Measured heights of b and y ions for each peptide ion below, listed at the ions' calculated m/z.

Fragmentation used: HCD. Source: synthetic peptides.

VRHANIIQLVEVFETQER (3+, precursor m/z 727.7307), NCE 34
1. 175.1190  23 y1
2. 256.1768  3 b2
3. 289.6615  23 b5++
4. 304.1616  4 y2
5. 346.2036  40 b6++
6. 402.7456  19 b7++
7. 432.2201  7 y3
8. 464.2728  3 b4
9. 466.7749  100 b8++
10. 523.3169  36 b9++
11. 533.2678  25 y4
12. 572.8511  6 b10++
13. 578.3157  17 b5
14. 637.3724  9 b11++
15. 662.3104  22 y5
16. 691.3998  41 b6
17. 804.4839  35 b7
18. 809.3788  59 y6
19. 908.4472  44 y7
20. 932.5425  31 b8
21. 1037.4899  69 y8
22. 1045.6265  12 b9
23. 1136.5582  31 y9
24. 1249.6423  16 y10
25. 1273.7375  7 b11
26. 1377.7009  9 y11

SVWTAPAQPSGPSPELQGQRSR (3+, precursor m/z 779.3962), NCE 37
1. 175.1190  10 y1
2. 187.1077  15 b2
3. 262.1510  5 y2
4. 373.1870  9 b3
5. 418.2521  1 y3
6. 422.7410  3 y7++
7. 474.2347  7 b4
8. 535.7887  4 y9++
9. 545.2719  2 b5
10. 546.3107  1 y4
11. 579.3047  1 y10++
12. 603.3322  2 y5
13. 627.8311  9 y11++
14. 656.3419  10 y12++
15. 699.8578  8 y13++
16. 731.3907  2 y6
17. 748.3842  79 y14++
18. 812.4135  7 y15++
19. 844.4748  6 y7
20. 847.9321  10 y16++
21. 896.4584  100 y17++
22. 931.9770  22 y18++
23. 973.5174  1 y8
24. 982.5009  18 y19++
25. 1070.5702  3 y9
26. 1075.5405  7 y20++
27. 1254.6549  2 y11
28. 1311.6764  2 y12
29. 1398.7084  2 y13
30. 1495.7612  5 y14

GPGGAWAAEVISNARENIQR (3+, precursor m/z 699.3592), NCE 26
1. 155.0815  9 b2
2. 175.1190  3 y1
3. 212.1030  8 b3
4. 269.1244  6 b4
5. 340.1616  30 b5
6. 526.2408  17 b6
7. 544.2838  6 y9++
8. 597.2780  8 b7
9. 600.8258  5 y10++
10. 650.3600  10 y11++
11. 668.3151  2 b8
12. 714.8813  17 y12++
13. 750.3999  53 y13++
14. 785.9185  88 y14++
15. 878.9581  100 y15++
16. 914.4766  27 y16++
17. 942.9874  20 y17++
18. 971.4981  50 y18++

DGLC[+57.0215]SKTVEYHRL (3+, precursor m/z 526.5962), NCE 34
1. 132.1019  37 y1
2. 173.0557  14 b2
3. 213.1346  9 y3++
4. 286.1397  10 b3
5. 288.2030  15 y2
6. 294.6663  22 y4++
7. 359.1876  4 y5++
8. 425.2619  40 y3
9. 523.2931  21 y8++
10. 566.8091  30 y9++
11. 588.3253  50 y4
12. 646.8244  100 y10++
13. 661.2974  4 b6
14. 703.3665  11 y11++
15. 717.3679  61 y5
16. 731.8772  4 y12++
17. 762.3451  16 b7
18. 816.4363  30 y6
19. 861.4135  5 b8
20. 917.4839  39 y7
21. 990.4561  5 b9
22. 1045.5789  6 y8
23. 1132.6110  5 y9

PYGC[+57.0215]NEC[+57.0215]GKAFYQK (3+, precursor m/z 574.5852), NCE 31
1. 147.1128  20 y1
2. 261.1234  18 b2
3. 275.1714  10 y2
4. 318.1448  4 b3
5. 392.7213  1 y6++
6. 421.2320  2 y7++
7. 438.2347  16 y3
8. 478.1755  5 b4
9. 501.2473  6 y8++
10. 565.7686  3 y9++
11. 569.2263  11 b10++
12. 585.3031  12 y4
13. 592.2184  4 b5
14. 622.7900  10 y10++
15. 642.7604  7 b11++
16. 656.3402  23 y5
17. 702.8054  14 y11++
18. 721.2610  8 b6
19. 724.2921  3 b12++
20. 731.3161  100 y12++
21. 784.4352  3 y6
22. 788.3214  2 b13++
23. 812.8478  75 y13++
24. 841.4567  16 y7
25. 881.2916  3 b7
26. 938.3131  3 b8
27. 1001.4873  13 y8
28. 1066.4081  2 b9
29. 1130.5299  6 y9
30. 1137.4452  2 b10
31. 1244.5729  7 y10
32. 1284.5135  1 b11
33. 1461.6250  1 y12

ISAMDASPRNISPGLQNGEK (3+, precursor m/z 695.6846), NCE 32
1. 147.1128  24 y1
2. 201.1234  25 b2
3. 272.1605  11 b3
4. 276.1554  3 y2
5. 333.1768  13 y3
6. 421.7220  11 y8++
7. 447.2198  13 y4
8. 522.2505  3 b10++
9. 575.2784  3 y5
10. 688.3624  3 y6
11. 705.3784  35 y13++
12. 745.3839  11 y7
13. 748.8944  22 y14++
14. 784.4130  48 y15++
15. 841.9265  51 y16++
16. 842.4366  100 y8
17. 907.4467  50 y17++
18. 929.4509  19 b9
19. 929.4687  19 y9
20. 942.9653  74 y18++
21. 986.4813  100 y19++
22. 1043.4939  16 b10

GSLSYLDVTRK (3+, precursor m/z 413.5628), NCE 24
1. 145.0608  16 b2
2. 147.1128  4 y1
3. 202.6344  1 y3++
4. 252.1686  6 y4++
5. 258.1448  1 b3
6. 303.2139  1 y2
7. 309.6821  2 y5++
8. 345.1768  1 b4
9. 366.2242  10 y6++
10. 404.2616  7 y3
11. 447.7558  22 y7++
12. 491.2718  100 y8++
13. 503.3300  7 y4
14. 547.8138  57 y9++
15. 591.3299  1 y10++
16. 618.3569  22 y5
17. 731.4410  16 y6
18. 835.4196  1 b8
19. 894.5043  3 y7
20. 981.5364  2 y8

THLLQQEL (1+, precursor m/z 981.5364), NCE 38
1. 132.1019  3 y1
2. 239.1139  100 b2
3. 352.1979  88 b3
4. 465.2820  7 b4
5. 593.3406  4 b5

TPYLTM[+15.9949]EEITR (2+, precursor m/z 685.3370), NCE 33
1. 175.1190  26 y1
2. 199.1077  69 b2
3. 276.1666  19 y2
4. 362.1711  100 b3
5. 389.2507  22 y3
6. 397.6893  3 y6++
7. 448.2131  10 y7++
8. 475.2551  29 b4
9. 504.7552  4 y8++
10. 518.2933  28 y4
11. 576.3028  4 b5
12. 586.2868  5 y9++
13. 634.8132  52 y10++
14. 647.3359  39 y5
15. 723.3382  1 b6
16. 794.3713  33 y6
17. 852.3808  2 b7
18. 895.4189  94 y7
19. 981.4234  2 b8
20. 1008.5031  58 y8
21. 1094.5074  1 b9
22. 1171.5664  36 y9
23. 1268.6191  2 y10

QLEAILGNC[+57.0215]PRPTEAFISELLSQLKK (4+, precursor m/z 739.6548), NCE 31
1. 147.1128  33 y1
2. 242.1499  42 b2
3. 275.2078  21 y2
4. 371.1925  21 b3
5. 388.2918  9 y3
6. 415.2789  11 y7++
7. 442.2296  14 b4
8. 479.8002  5 y8++
9. 516.3504  9 y4
10. 523.3162  33 y9++
11. 555.3137  13 b5
12. 579.8583  16 y10++
13. 603.3824  63 y5
14. 653.3925  11 y11++
15. 668.3978  5 b6
16. 706.3856  4 y18+++
17. 716.4665  64 y6
18. 744.4000  10 y19+++
19. 763.4071  69 y20+++
20. 801.1018  100 y21+++
21. 825.9171  10 b15++
22. 829.5505  37 y7
23. 838.7964  31 y22+++
24. 839.4622  40 b8
25. 862.4755  26 y23+++
26. 905.4897  25 y24+++
27. 958.5931  28 y8
28. 979.0595  14 y17++
29. 999.5093  9 b18++
30. 1045.6252  92 y9
31. 1059.0748  7 y18++
32. 1096.5455  12 b10
33. 1144.6071  28 y20++
34. 1158.7092  16 y10
35. 1201.1490  23 y21++